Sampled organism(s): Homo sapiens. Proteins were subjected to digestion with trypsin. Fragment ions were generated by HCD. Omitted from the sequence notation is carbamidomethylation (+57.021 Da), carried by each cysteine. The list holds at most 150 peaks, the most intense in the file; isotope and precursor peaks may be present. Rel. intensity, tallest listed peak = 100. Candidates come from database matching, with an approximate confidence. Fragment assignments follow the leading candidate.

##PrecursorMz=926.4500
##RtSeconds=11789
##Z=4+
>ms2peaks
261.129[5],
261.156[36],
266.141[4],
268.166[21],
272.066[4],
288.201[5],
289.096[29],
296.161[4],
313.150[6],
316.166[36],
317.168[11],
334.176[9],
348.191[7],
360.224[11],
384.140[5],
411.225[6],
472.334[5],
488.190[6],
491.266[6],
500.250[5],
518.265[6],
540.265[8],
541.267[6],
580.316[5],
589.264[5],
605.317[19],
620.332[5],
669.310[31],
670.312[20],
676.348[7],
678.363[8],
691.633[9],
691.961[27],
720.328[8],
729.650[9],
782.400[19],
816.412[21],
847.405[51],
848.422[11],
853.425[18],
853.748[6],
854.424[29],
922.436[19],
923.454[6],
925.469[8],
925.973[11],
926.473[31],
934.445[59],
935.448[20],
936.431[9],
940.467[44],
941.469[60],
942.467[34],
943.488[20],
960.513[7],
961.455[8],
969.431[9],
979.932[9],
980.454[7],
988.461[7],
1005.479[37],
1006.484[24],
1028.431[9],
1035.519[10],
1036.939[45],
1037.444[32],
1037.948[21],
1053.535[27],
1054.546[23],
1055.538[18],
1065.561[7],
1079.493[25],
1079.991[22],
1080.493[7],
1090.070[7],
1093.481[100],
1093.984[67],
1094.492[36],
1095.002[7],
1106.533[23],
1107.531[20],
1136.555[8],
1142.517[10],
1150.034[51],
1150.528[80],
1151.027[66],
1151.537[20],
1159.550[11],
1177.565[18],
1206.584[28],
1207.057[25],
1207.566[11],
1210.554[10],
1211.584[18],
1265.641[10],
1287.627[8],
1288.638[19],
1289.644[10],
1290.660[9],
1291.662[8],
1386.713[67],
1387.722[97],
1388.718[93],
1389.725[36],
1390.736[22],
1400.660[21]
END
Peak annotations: 261.156 y2+ +NK | 360.224 y3+ +V | 491.266 y4+ +M | 605.317 y5+ +N | 676.348 y6+ +A | 847.405 y8+ +GN | 934.445 y9+ +S | 1005.479 y10+ +A | 1106.533 y11+ +T | 1177.565 y12+ +A | 289.096 b2+ +CQ | 979.932 b16++ | 1036.939 b18++ +GG | 691.633 b18+++ | 1093.481 b19++ +L | 1150.034 b20++ +L | 1206.584 b21++ +L | 923.454 b25+++ | 988.461 y10-NH3+ | 1159.550 y12-H2O+ | 1386.713 y14-NH3+ | 272.066 b2-NH3+ | 1028.431 b18-NH3++ | 691.961 b18+++ isotope | 935.448 y9+ isotope | 1006.484 y10+ isotope | 1037.444 b18++ isotope | 1037.948 b18++ 2nd isotope | 1093.984 b19++ isotope | 1094.492 b19++ 2nd isotope | 1095.002 b19++ 3rd isotope | 1107.531 y11+ isotope | 1150.528 b20++ isotope | 1151.027 b20++ 2nd isotope | 1151.537 b20++ 3rd isotope | 1387.722 y14-NH3+ isotope | 1388.718 y14-NH3+ 2nd isotope | 1389.725 y14-NH3+ 3rd isotope
Peptide candidates:
1. CQFGLAQECLHHAQDYGGLLLLATASGNANMVNK with an M+1 precursor (90%)
Mods: only the fixed ones
Matched intensity: 58%
Source protein: Coatomer subunit beta' (COPB2, P35606)
Residues: 681-714
Precursor neutral mass: 3701.771 Da (M+1 peak)